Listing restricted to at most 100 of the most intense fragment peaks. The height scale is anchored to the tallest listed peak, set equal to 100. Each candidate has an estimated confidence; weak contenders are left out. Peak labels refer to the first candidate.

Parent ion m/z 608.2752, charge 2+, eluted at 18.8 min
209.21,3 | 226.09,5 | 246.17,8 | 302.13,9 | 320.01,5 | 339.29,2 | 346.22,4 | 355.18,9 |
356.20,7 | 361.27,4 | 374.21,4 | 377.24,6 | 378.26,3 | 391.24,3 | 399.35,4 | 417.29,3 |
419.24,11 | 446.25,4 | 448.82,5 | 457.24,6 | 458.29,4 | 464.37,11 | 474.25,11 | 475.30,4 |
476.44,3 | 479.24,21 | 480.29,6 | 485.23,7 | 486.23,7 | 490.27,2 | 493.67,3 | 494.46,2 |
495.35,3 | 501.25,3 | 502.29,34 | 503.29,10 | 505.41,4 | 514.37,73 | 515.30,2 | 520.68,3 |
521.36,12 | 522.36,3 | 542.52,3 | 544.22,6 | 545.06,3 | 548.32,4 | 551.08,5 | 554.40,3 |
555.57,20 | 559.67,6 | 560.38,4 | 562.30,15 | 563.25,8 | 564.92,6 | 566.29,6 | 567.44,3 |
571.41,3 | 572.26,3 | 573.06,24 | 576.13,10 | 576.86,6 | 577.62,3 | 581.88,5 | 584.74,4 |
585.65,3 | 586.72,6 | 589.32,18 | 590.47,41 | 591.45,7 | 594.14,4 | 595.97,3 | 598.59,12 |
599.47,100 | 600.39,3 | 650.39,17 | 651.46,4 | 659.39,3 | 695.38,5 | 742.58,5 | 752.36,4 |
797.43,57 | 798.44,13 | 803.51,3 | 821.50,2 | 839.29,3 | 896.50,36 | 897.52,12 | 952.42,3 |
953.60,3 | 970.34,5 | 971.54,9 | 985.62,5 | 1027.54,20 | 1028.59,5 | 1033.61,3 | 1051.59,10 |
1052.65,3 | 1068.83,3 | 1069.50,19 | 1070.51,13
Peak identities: 246.17 is y2, 302.13 is b3-H2O, 377.24 is y3, 391.24 is a4, 419.24 is b4, 464.37 is y4, 514.37 is y9++, 521.36 is y5, 522.36 is y5 M+1, 548.32 is b5-H2O, 566.29 is b5, 567.44 is b5 M+1, 599.47 is parent-H2O++, 650.39 is y6, 651.46 is y6 M+1, 695.38 is b6, 752.36 is b7, 797.43 is y7, 798.44 is y7 M+1, 896.50 is y8, 897.52 is y8 M+1, 952.42 is b9-H2O, 970.34 is b9, 1027.54 is y9, 1028.59 is y9 M+1, 1069.50 is b10, 1070.51 is b10 M+1
Peptide: STMVM[+15.9949]EGSMVK
Posterior probability: 0.99
Chemical formula: C48H86N12O18S3; Error: +1.1 ppm; Share of listed intensity explained: 49%; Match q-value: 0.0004; Protein match: Glyceraldehyde-3-phosphate dehydrogenase 1 (gapA, P09124); Protein positions: 298-308; Cleavage: one end was not made by the enzyme; Residues the ladder does not order: S1-T2

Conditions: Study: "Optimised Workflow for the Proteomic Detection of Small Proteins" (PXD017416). Taxonomy: Bacillus subtilis subsp. subtilis str. 168. The sample: strain: 168 trp+; material: cells (intracellular proteins); extract: Lys-C digest; method: LTQ Orbitrap Elite, CID. Fragmentation was carried out by CID. Fragment masses are of low resolution, good to about 0.5 m/z.